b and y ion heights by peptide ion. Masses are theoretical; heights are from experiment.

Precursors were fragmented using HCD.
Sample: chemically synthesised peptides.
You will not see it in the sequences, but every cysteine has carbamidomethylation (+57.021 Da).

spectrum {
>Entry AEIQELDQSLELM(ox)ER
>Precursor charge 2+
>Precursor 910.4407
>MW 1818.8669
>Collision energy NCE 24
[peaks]
1) 175.119, 9 [y1]
2) 201.087, 34 [b2]
3) 304.162, 22 [y2]
4) 314.171, 27 [b3]
5) 442.230, 26 [b4]
6) 451.197, 45 [y3]
7) 564.281, 53 [y4]
8) 571.272, 60 [b5]
9) 625.308, 2 [y10^2+]
10) 684.356, 36 [b6]
11) 689.830, 2 [y11^2+]
12) 693.324, 64 [y5]
13) 753.859, 38 [y12^2+]
14) 799.383, 20 [b7]
15) 806.408, 38 [y6]
16) 810.401, 34 [y13^2+]
17) 893.440, 71 [y7]
18) 927.442, 16 [b8]
19) 1014.474, 13 [b9]
20) 1021.498, 42 [y8]
21) 1127.558, 5 [b10]
22) 1136.525, 100 [y9]
23) 1249.609, 67 [y10]
24) 1256.600, 10 [b11]
25) 1369.685, 6 [b12]
26) 1378.652, 59 [y11]
27) 1506.710, 15 [y12]
28) 1516.720, 3 [b13]
29) 1619.795, 2 [y13]
30) 1645.763, 1 [b14]
}

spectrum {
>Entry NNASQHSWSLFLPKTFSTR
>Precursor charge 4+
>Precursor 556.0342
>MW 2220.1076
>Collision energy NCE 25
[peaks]
1) 229.093, 17 [b2]
2) 300.130, 9 [b3]
3) 403.905, 3 [y10^3+]
4) 418.735, 27 [y7^2+]
5) 475.277, 7 [y8^2+]
6) 537.607, 4 [b14^3+]
7) 548.811, 31 [y9^2+]
8) 569.639, 13 [y14^3+]
9) 605.353, 16 [y10^2+]
10) 611.315, 6 [y5]
11) 612.325, 11 [y15^3+]
12) 641.336, 73 [y16^3+]
13) 648.869, 31 [y11^2+]
14) 665.015, 100 [y17^3+]
15) 703.029, 36 [y18^3+]
16) 741.909, 11 [y12^2+]
17) 785.425, 12 [y13^2+]
18) 836.462, 13 [y7]
19) 853.954, 5 [y14^2+]
}

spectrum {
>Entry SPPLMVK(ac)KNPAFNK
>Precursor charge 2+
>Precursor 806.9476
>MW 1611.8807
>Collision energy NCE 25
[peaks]
1) 147.113, 16 [y1]
2) 185.092, 31 [b2]
3) 261.156, 21 [y2]
4) 282.145, 35 [b3]
5) 395.229, 20 [b4]
6) 408.224, 20 [y3]
7) 526.269, 17 [b5]
8) 576.314, 51 [y5]
9) 625.338, 18 [b6]
10) 666.379, 15 [y11^2+]
11) 690.357, 45 [y6]
12) 714.905, 100 [y12^2+]
13) 733.895, 13 [b13^2+]
14) 763.432, 54 [y13^2+]
15) 795.443, 44 [b7]
16) 818.452, 20 [y7]
17) 988.557, 38 [y8]
18) 1037.581, 20 [b9]
19) 1087.626, 42 [y9]
20) 1218.666, 16 [y10]
21) 1352.740, 14 [b12]
22) 1428.803, 57 [y12]
}

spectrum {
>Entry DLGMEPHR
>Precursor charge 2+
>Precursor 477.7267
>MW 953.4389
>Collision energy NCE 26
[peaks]
1) 175.119, 7 [y1]
2) 229.118, 22 [b2]
3) 286.140, 26 [b3]
4) 312.178, 2 [y2]
5) 335.160, 3 [y5^2+]
6) 363.671, 22 [y6^2+]
7) 409.231, 44 [y3]
8) 417.180, 4 [b4]
9) 420.213, 9 [y7^2+]
10) 538.273, 25 [y4]
11) 546.223, 3 [b5]
12) 669.314, 13 [y5]
13) 726.335, 100 [y6]
14) 780.334, 2 [b7]
}

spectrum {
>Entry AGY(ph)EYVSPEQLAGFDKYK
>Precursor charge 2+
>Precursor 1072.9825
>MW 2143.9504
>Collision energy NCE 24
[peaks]
1) 310.176, 7 [y2]
2) 372.096, 15 [b3]
3) 438.271, 13 [y3]
4) 501.138, 20 [b4]
5) 553.298, 4 [y4]
6) 664.201, 34 [b5]
7) 757.388, 21 [y6]
8) 763.270, 56 [b6]
9) 828.425, 21 [y7]
10) 850.302, 30 [b7]
11) 941.509, 6 [y8]
12) 999.930, 6 [b17^2+]
13) 1069.568, 4 [y9]
14) 1295.663, 68 [y11]
15) 1317.540, 12 [b11]
16) 1382.695, 100 [y12]
17) 1388.577, 5 [b12]
18) 1481.763, 14 [y13]
19) 1644.827, 5 [y14]
20) 1707.694, 6 [b15]
}

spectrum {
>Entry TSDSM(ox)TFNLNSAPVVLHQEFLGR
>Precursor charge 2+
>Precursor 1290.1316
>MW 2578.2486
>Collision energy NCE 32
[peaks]
1) 175.119, 7 [y1]
2) 189.087, 1 [b2]
3) 232.140, 19 [y2]
4) 304.114, 3 [b3]
5) 345.224, 9 [y3]
6) 391.146, 4 [b4]
7) 492.293, 18 [y4]
8) 538.181, 5 [b5]
9) 621.336, 16 [y5]
10) 639.229, 5 [b6]
11) 647.867, 3 [y11^2+]
12) 683.385, 1 [y12^2+]
13) 749.394, 28 [y6]
14) 783.923, 2 [y14^2+]
15) 786.297, 5 [b7]
16) 840.465, 2 [y15^2+]
17) 886.453, 51 [y7]
18) 897.487, 2 [y16^2+]
19) 900.340, 5 [b8]
20) 971.021, 3 [y17^2+]
21) 999.537, 45 [y8]
22) 1013.424, 10 [b9]
23) 1021.545, 4 [y18^2+]
24) 1098.605, 26 [y9]
25) 1127.467, 2 [b10]
26) 1197.674, 3 [y10]
27) 1214.499, 3 [b11]
28) 1285.536, 2 [b12]
29) 1294.727, 100 [y11]
30) 1365.764, 23 [y12]
31) 1452.796, 25 [y13]
32) 1566.839, 32 [y14]
33) 1679.923, 11 [y15]
34) 1793.966, 12 [y16]
35) 1941.034, 3 [y17]
}

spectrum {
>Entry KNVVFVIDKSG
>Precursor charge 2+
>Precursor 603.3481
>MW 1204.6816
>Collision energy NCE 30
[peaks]
1) 163.071, 40 [y2]
2) 243.145, 36 [b2]
3) 291.166, 72 [y3]
4) 342.214, 68 [b3]
5) 406.193, 76 [y4]
6) 441.282, 88 [b4]
7) 519.277, 60 [y5]
8) 539.301, 12 [y10^2+]
9) 565.832, 48 [b10^2+]
10) 588.350, 72 [b5]
11) 618.346, 60 [y6]
12) 687.419, 92 [b6]
13) 765.414, 100 [y7]
14) 800.503, 72 [b7]
15) 864.483, 68 [y8]
16) 915.530, 88 [b8]
17) 963.551, 36 [y9]
18) 1043.625, 20 [b9]
19) 1077.594, 64 [y10]
}

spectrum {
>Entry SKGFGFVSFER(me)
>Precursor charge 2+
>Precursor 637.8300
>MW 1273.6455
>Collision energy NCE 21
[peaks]
1) 189.135, 17 [y1]
2) 216.134, 49 [b2]
3) 273.156, 4 [b3]
4) 318.177, 3 [y2]
5) 420.224, 13 [b4]
6) 552.278, 19 [y4]
7) 594.314, 4 [y10^2+]
8) 624.314, 12 [b6]
9) 651.346, 18 [y5]
10) 723.382, 17 [b7]
11) 798.414, 5 [y6]
12) 855.436, 30 [y7]
13) 1002.504, 11 [y8]
14) 1059.526, 100 [y9]
15) 1086.526, 12 [b10]
}

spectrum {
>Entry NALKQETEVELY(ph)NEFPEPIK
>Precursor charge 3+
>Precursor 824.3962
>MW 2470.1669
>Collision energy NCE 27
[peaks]
1) 147.113, 25 [y1]
2) 186.087, 11 [b2]
3) 260.197, 4 [y2]
4) 299.171, 14 [b3]
5) 357.250, 57 [y3]
6) 457.733, 19 [b8^2+]
7) 486.292, 8 [y4]
8) 507.267, 18 [b9^2+]
9) 555.325, 4 [b5]
10) 571.788, 43 [b10^2+]
11) 583.345, 100 [y5]
12) 628.330, 8 [b11^2+]
13) 665.310, 44 [y10^2+]
14) 684.367, 13 [b6]
15) 729.831, 13 [y11^2+]
16) 730.413, 62 [y6]
17) 749.845, 10 [b12^2+]
18) 779.365, 8 [y12^2+]
19) 785.415, 13 [b7]
20) 806.866, 7 [b13^2+]
21) 859.456, 14 [y7]
22) 871.388, 44 [b14^2+]
23) 914.458, 64 [b8]
24) 973.499, 50 [y8]
25) 1013.526, 44 [b9]
26) 1087.009, 8 [y17^2+]
27) 1142.569, 59 [b10]
28) 1143.551, 27 [y18^2+]
29) 1216.529, 62 [y9]
30) 1255.653, 11 [b11]
31) 1329.613, 30 [y10]
32) 1458.655, 5 [y11]
33) 1498.682, 5 [b12]
}